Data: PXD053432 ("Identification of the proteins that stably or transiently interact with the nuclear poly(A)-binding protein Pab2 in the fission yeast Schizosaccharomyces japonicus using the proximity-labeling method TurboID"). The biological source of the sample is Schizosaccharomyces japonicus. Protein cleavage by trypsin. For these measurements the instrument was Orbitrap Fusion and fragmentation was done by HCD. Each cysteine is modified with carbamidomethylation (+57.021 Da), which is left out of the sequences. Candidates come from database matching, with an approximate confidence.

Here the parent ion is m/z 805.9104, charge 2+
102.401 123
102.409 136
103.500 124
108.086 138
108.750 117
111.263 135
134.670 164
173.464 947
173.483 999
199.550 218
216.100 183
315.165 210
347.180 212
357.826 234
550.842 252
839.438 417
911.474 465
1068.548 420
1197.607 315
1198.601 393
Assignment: GGTVVEGTAGNTGIGLAH
Conf.: probable, 90%
Formula: C67H111N21O25
Mass error: +0.2 ppm
Intensity explained: 31%
Bonds covered: 5 of 17
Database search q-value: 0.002
Protein match: Cysteine synthase 1 (cys11, B6JW15)
Location: 73-90
Species: Schizosaccharomyces japonicus
Measured neutral mass: 1609.806 Da
Specificity: one end was not made by the enzyme
Fragment ions:
m/z 1068.55: y12
m/z 839.44: y9
m/z 1198.60: y13 M+1
m/z 1197.61: y13
m/z 315.17: b4
m/z 216.10: b3